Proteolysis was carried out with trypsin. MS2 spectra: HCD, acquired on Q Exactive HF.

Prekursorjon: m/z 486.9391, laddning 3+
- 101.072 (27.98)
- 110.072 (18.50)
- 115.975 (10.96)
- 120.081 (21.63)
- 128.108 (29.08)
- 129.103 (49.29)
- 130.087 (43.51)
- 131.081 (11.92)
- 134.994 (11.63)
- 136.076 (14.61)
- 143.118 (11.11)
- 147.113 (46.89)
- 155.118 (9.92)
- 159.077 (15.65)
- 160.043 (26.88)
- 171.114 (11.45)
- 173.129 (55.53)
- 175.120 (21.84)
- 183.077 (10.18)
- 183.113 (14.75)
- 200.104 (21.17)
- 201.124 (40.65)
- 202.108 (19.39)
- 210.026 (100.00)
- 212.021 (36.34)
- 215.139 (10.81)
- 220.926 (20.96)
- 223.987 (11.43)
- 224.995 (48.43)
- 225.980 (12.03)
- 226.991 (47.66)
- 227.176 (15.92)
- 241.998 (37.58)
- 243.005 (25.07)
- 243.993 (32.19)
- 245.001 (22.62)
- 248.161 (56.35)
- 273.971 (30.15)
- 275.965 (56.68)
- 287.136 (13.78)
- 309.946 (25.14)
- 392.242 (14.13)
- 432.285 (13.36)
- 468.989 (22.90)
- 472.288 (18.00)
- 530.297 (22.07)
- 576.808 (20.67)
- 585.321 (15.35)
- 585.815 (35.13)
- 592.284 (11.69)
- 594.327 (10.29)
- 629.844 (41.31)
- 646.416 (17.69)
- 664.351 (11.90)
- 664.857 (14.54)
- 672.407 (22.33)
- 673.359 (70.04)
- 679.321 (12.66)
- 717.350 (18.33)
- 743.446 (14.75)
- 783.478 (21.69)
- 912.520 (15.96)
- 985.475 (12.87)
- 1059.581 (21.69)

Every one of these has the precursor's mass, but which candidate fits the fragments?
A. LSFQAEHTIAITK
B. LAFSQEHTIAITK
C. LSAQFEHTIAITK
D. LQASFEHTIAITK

It's C: LSAQFEHTIAITK. How many b and y ions match? 10 for A, 8 for B, 13 for C and 10 for D.

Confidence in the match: confident
Marked peaks:
| m/z | ion |
|---|---|
| 147.113 | y1+ |
| 248.161 | y2+ |
| 432.285 | y4+ |
| 646.416 | y6+ |
| 783.478 | y7+ |
| 392.242 | y7++ |
| 912.520 | y8+ |
| 1059.581 | y9+ |
| 530.297 | y9++ |
| 594.327 | y10++ |
| 629.844 | y11++ |
| 673.359 | y12++ |
| 201.124 | b2+ |
| 129.103 | y1-H2O+ |
| 130.087 | y1-NH3+ |
| 585.321 | y10-H2O++ |
| 585.815 | y10-NH3++ |
| 664.351 | y12-H2O++ |
| 183.113 | b2-H2O+ |
| 173.129 | a2+ |
| 287.136 | int. SAQ |
| 101.072 | immonium Q |
| 110.072 | immonium H |
| 120.081 | immonium F |
| 664.857 | y12-H2O++ isotope |